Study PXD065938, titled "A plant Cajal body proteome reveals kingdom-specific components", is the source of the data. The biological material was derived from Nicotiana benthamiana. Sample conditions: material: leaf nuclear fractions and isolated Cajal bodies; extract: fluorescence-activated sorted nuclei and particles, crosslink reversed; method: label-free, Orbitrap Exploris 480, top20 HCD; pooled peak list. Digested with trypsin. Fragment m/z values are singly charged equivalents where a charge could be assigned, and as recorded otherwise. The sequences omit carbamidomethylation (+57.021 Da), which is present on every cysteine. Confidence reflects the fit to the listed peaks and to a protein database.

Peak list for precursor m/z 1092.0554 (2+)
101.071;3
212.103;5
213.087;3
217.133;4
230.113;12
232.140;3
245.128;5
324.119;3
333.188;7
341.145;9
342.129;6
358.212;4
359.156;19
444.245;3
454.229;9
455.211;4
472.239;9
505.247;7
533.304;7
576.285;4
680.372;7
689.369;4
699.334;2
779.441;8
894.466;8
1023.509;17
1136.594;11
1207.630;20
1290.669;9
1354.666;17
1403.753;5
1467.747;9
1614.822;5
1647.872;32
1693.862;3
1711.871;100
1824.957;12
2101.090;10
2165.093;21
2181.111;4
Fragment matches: y2 (232.140), y3 (333.188), y5 (533.304), y6 (680.372), y7 (779.441), y8 (894.466), y9 (1023.509), y10 (1136.594), y11 (1207.630), y12 (1354.666), y13 (1467.747), y14 (1614.822), y15 (1711.871), y16 (1824.957), b2 (230.113), b3 (359.156), b4 (472.239), y12-64 (1290.669), y13-64 (1403.753), y15-64 (1647.872), y15-18 (1693.862), b2-18 (212.103), b2-17 (213.087), b3-18 (341.145), b3-17 (342.129), b4-18 (454.229), b4-17 (455.211), b6-17 (699.334), a1 (101.071), a4 (444.245), PF-28 internal (217.133), PF internal (245.128), LPF internal (358.212), PFLM[+15.9949] internal (505.247), PFLM[+15.9949]A internal (576.285), PFLM[+15.9949]AI internal (689.369)
Rank 1: QTELPFLM[+15.9949]AIEDVFSITGR 0.99
Chemical formula: C98H155N23O31S
Precursor mass error: -0.8 ppm
Backbone bonds with an ion: 15 of 18
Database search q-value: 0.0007
Order not shown by the fragments: Q1-T2, S15-I16, G18-R19